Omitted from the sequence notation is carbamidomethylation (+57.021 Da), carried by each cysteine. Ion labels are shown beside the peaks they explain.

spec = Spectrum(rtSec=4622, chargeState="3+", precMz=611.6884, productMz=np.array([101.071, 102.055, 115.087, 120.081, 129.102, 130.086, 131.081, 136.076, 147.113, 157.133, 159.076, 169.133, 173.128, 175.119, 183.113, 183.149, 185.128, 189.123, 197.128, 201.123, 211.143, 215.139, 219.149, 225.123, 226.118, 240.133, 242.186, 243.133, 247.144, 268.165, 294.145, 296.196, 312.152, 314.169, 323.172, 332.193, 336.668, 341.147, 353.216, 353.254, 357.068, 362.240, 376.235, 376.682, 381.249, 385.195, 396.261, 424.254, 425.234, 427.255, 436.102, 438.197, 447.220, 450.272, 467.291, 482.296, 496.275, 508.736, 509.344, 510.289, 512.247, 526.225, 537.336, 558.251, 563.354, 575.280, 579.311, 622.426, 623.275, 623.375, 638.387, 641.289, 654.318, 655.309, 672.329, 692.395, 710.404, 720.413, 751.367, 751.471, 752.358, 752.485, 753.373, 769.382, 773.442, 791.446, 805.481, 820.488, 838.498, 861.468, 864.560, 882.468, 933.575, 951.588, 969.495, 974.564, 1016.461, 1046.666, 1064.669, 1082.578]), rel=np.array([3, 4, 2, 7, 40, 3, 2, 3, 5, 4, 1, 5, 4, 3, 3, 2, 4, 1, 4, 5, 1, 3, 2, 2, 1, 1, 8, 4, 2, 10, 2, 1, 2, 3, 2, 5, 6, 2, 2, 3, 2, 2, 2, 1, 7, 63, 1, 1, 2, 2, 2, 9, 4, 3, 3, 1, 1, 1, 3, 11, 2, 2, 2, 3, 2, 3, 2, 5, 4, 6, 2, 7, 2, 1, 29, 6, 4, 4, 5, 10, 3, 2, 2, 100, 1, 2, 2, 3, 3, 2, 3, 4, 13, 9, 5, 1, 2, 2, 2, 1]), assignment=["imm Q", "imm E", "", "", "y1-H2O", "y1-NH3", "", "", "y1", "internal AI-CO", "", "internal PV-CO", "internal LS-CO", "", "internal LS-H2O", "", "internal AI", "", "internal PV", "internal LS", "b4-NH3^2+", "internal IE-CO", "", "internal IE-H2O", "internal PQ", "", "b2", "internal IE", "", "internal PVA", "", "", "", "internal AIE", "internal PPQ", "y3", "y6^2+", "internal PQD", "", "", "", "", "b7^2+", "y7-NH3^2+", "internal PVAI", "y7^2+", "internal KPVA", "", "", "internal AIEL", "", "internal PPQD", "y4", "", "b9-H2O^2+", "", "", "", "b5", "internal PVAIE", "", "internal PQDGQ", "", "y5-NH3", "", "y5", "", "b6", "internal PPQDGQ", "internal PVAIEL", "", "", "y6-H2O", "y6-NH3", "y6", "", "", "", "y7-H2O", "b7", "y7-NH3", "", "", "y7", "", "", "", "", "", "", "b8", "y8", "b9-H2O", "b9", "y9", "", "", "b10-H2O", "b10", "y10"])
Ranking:
1. LKPVAIELSLPPQDGQK: 0.99
Formula: C83H141N21O25; Matched intensity: 81%; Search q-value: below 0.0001; Protein match: Lipoxygenase (AXG93_4776s1140, A0A176VTJ9); Species: Marchantia polymorpha

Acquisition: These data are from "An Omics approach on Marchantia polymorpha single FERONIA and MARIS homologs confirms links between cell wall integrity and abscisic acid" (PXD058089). Sample species: Marchantia polymorpha. Sample conditions: run type: fraction series; material: thallus with rhizoids; pooled conditions: Tak-1, Tak-2, Mpfer-1, Mpmri-1; extract: strong cation exchange fractionation; fraction: SCX fraction 8. The digesting enzyme was trypsin. The mass spectrometer used was Q Exactive Plus, with HCD as the fragmentation method.